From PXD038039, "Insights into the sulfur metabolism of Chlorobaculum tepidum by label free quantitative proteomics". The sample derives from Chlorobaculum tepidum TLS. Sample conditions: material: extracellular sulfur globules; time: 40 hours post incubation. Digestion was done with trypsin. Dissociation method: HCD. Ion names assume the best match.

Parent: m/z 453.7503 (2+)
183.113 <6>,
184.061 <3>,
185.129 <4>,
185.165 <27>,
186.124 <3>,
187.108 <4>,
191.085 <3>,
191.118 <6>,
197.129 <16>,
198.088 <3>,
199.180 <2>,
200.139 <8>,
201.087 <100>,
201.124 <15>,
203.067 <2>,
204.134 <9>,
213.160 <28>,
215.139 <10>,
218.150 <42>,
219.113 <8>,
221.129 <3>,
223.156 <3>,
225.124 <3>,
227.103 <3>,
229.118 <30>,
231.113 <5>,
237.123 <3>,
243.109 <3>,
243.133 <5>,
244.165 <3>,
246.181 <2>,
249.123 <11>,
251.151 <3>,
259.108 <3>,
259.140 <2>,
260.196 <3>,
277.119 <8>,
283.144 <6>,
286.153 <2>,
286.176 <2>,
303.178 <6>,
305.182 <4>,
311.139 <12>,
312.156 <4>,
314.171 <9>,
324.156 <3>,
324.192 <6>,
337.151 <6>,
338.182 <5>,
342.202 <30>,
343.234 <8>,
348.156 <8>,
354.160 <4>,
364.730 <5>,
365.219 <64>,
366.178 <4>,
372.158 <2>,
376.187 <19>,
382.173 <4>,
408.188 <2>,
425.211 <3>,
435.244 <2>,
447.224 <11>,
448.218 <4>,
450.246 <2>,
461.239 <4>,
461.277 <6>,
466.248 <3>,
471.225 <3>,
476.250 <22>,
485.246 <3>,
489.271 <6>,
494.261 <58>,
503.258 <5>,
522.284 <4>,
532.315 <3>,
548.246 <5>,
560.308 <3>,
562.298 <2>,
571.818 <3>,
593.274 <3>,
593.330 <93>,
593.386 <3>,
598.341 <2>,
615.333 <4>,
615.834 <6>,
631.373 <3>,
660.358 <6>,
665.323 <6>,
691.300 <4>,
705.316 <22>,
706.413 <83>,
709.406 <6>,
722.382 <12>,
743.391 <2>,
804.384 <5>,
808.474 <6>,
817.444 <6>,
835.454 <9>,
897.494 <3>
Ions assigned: internal IV-CO 185.17, internal FA-CO 191.12, y2-H2O 200.14, b2 201.09, y2-NH3 201.12, internal IV 213.16, internal EI-CO 215.14, y2 218.15, internal FA 219.11, internal EI-H2O 225.12, internal VE 229.12, internal EI 243.13, internal EF-CO 249.12, internal EF-H2O 259.11, internal EF 277.12, a3 286.18, b3 314.17, internal EIV-H2O 324.19, internal EIV 342.20, internal EFA 348.16, y3 365.22, internal VEF 376.19, internal VEFA 447.22, y4-H2O 476.25, internal IVEF 489.27, y4 494.26, y5 593.33, y6 706.41, y7-H2O 817.44, y7 835.45
What it could be: {"AEIVEFAK": "confident"}
PTMs: none | Elemental formula: C42H67N9O13 | Monoisotopic mass: 905.4858 Da | Precursor mass error: +0.2 ppm | Protein match: Peptidase, M16 family (CT1548, Q8KC77) | Protein positions: 456-463 | Protein's organism: Chlorobaculum tepidum | Order not fixed by the main ion series: A7-K8